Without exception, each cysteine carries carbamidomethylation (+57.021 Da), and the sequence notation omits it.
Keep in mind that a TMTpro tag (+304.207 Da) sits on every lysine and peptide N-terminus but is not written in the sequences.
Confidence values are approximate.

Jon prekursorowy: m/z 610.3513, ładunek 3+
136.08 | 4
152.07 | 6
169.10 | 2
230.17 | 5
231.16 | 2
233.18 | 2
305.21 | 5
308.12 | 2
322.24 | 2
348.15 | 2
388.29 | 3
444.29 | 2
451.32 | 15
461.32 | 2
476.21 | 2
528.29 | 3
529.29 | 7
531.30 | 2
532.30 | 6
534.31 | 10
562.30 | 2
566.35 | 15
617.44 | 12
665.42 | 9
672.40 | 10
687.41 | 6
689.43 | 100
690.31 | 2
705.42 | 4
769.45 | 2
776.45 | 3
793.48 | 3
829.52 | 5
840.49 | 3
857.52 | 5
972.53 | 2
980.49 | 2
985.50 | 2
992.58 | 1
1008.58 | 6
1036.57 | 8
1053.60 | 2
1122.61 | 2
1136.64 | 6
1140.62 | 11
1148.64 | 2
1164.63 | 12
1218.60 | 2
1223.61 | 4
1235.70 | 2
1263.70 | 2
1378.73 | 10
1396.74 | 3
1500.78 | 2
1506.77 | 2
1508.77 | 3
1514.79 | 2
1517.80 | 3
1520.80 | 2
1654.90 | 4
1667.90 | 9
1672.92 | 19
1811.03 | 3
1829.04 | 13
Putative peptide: none found
Observed mass: 1828.032 Da

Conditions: Sample: Python bivittatus. Digestion protease: trypsin. Acquisition instrument: Q Exactive HF-X. The peak lists were processed by MaxQuant, which moves fragments of known charge to their 1+ m/z.